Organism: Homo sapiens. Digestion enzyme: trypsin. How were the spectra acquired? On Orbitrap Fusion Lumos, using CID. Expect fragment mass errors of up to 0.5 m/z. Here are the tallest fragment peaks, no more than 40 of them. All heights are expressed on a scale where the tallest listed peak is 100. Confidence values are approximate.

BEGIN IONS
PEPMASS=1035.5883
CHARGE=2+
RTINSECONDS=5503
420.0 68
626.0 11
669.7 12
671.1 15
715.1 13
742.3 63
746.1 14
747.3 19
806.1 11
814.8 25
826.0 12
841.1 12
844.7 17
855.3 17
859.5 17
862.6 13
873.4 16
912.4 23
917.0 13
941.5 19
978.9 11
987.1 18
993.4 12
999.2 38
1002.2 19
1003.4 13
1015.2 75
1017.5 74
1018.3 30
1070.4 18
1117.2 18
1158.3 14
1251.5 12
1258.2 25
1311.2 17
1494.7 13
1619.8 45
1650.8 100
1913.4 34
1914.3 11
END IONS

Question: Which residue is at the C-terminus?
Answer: Residue: lysine (K).

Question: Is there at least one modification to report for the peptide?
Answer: Yes, the peptide bears a TMTpro tag on the N-terminus and a TMTpro tag on K13.

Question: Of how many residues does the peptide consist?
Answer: Length: 13 residues.

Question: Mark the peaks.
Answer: 742.3 (y3); 855.3 (y4); 912.4 (y5); 1650.8 (y12); 826.0 (y12^2); 420.0 (b1); 1619.8 (b12)

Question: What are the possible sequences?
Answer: (+304.21)-DPLNDTVVGLYQK(+304.21) (confidence 0.95)

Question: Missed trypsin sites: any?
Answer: There are none.

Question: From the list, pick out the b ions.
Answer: b1 and b12.